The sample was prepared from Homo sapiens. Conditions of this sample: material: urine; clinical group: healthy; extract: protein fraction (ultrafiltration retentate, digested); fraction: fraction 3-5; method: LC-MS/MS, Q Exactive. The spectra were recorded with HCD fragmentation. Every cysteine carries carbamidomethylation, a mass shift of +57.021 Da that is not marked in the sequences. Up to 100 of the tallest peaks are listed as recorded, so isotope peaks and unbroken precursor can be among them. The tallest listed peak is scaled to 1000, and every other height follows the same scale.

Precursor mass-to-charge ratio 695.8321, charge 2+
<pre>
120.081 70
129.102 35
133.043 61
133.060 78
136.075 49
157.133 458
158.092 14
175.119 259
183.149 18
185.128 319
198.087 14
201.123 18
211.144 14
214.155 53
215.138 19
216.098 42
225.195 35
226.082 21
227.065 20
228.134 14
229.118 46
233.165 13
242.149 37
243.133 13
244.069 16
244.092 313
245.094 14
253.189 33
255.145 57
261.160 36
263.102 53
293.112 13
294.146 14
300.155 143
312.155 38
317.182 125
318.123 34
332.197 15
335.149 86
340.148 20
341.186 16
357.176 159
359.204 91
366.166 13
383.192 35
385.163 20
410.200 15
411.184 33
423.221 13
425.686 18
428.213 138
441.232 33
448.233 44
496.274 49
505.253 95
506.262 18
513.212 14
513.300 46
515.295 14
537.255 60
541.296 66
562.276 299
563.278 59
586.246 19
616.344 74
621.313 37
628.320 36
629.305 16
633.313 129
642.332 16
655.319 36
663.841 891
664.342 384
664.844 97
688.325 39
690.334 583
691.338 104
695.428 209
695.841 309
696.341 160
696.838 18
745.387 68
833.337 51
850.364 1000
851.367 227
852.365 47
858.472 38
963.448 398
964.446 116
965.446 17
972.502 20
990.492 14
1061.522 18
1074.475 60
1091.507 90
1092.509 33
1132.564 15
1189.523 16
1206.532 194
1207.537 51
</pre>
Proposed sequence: ALDQLCGAGGLCR
Match confidence: 99%
Runners-up: n/a
Elemental formula: C55H95N19O19S2
Explained intensity: 62%
Cleavages seen: 11 of 12
Source protein: Laminin subunit alpha-5 (LAMA5, O15230)
Protein positions: 639-651
Taxon: Homo sapiens
Precursor neutral mass: 1389.650 Da
Peak assignments: 133.043 C(cam) immonium, 157.133 a2, 158.092 y1-NH3, 175.119 y1, 185.128 b2, 201.123 int. LD-CO, 214.155 int. QL-CO, 216.098 int. DQ-CO, 228.134 int. GGL, 229.118 int. LD, 242.149 int. QL, 244.092 int. DQ, 245.094 int. DQ 13C, 300.155 b3, 318.123 y2-NH3, 335.149 y2, 357.176 int. LDQ, 410.200 b4-H2O, 411.184 b4-NH3, 425.686 y8++, 428.213 b4, 448.233 y3, 505.253 y4, 513.300 a5, 541.296 b5, 562.276 y5, 563.278 y5 13C, 633.313 y6, 690.334 y7, 691.338 y7 13C, 833.337 y8-NH3, 850.364 y8, 851.367 y8 13C, 852.365 y8 13C2, 963.448 y9, 964.446 y9 13C, 965.446 y9 13C2, 1074.475 y10-NH3, 1091.507 y10, 1092.509 y10 13C, 1206.532 y11, 1207.537 y11 13C